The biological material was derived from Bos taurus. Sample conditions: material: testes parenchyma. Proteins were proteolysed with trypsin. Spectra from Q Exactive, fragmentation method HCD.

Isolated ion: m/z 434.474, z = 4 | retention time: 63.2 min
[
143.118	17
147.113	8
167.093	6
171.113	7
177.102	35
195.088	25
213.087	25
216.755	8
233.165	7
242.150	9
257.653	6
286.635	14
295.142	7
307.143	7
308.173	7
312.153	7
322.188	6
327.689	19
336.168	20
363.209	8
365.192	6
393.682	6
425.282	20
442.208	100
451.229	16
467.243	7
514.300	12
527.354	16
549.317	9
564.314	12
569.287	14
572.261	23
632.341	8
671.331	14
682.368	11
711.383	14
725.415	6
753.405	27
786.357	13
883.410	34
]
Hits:
- GFGHIGIAVPDVHGAC(+57.02)K, 0.99
Modified residues: carbamidomethylation on C16; Elemental formula: C77H119N23O21S; Theoretical neutral mass: 1733.8672 Da; Explained intensity: 73%
Identified fragments: 442.208: y8^2, 177.102: a2, 883.410: y8, 753.405: b8, 213.087: PD internal, 195.088: GH internal, 572.261: y5, 336.168: y6^2, 143.118: IG-CO internal, 569.287: b6, 671.331: y6, 286.635: y5^2, 786.357: y7, 682.368: b7, 242.150: GIA internal, 147.113: y1, 308.173: GHI internal, 171.113: IG internal, 295.142: y8^3, 307.143: y2, 312.153: VPD internal, 393.682: y7^2, 167.093: GH-CO internal, 725.415: a8, 365.192: GHIG internal